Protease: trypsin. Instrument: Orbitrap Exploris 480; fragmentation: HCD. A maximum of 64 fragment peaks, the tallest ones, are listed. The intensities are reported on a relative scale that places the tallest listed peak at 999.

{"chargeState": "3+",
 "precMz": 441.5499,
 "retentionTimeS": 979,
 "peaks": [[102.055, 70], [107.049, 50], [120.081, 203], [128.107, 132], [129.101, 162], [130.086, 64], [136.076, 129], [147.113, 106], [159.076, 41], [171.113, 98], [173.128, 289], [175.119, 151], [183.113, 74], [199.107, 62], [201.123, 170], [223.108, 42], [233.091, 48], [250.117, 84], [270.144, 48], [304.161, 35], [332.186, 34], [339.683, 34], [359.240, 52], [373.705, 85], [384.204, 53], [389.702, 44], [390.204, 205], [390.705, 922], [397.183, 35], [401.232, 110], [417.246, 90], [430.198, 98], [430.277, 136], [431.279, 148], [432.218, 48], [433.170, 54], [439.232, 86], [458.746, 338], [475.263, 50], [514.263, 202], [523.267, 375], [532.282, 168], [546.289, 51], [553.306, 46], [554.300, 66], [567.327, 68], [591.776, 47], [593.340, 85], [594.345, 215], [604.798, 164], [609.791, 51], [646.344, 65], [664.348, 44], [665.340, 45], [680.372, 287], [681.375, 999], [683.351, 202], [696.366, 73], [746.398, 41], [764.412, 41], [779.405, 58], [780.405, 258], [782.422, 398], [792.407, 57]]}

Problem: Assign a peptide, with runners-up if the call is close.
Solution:
* NYEDRVELER (0.99)

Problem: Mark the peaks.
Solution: 175.119 y1, 304.161 y2, 417.246 y3, 546.289 y4, 401.232 y6^2, 458.746 y7^2, 523.267 y8^2, 604.798 y9^2, 514.263 y8-H2O^2, 250.117 a2, 102.055 E immonium, 136.076 Y immonium
Likely interfering peptide: VTSYAALR (2+), giving 201.123 b2, 359.240 y3, 430.277 y4, 593.340 y5, 680.372 y6